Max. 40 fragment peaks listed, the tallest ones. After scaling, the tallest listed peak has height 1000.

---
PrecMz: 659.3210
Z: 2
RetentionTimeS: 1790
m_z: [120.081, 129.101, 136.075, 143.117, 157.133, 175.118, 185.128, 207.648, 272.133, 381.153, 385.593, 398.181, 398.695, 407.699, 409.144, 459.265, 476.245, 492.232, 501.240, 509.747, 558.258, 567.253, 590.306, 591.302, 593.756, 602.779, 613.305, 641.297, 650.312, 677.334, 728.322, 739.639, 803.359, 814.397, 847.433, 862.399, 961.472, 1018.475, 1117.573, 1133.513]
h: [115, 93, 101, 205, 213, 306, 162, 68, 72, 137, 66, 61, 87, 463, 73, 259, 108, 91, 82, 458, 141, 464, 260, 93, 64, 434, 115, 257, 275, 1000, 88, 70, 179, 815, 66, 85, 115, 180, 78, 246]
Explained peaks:
175.118,y1
459.265,y4
590.306,y5
677.334,y6
814.397,y7
407.699,y7++
961.472,y8
1018.475,y9
509.747,y9++
1133.513,y10
567.253,y10++
602.779,y11++
185.128,b2
641.297,b6
728.322,b7
272.133,y2-NH3
398.695,y7-H2O++
501.240,y9-NH3++
558.258,y10-H2O++
157.133,a2
613.305,a6
650.312,precursor-H2O++
120.081,imm. F
Putative peptide: LADGFHSMGINR - 99%
Modified residues: none | Chemical formula: C56H88N18O17S | Calculated monoisotopic mass: 1316.6296 Da | Mass error: -1.6 ppm | Explained intensity: 80% | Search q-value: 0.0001 | Measured neutral mass: 1316.627 Da | Order not shown by the fragments: G9-N11

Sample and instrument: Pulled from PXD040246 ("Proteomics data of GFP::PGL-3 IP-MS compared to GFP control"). The sample was obtained from Caenorhabditis elegans. Sample conditions: material: embryos; treatment: heat stress (26 °C); extract: GFP-Trap immunoprecipitation. Proteins were digested with trypsin. Spectra were recorded on Orbitrap Exploris 480 using HCD fragmentation.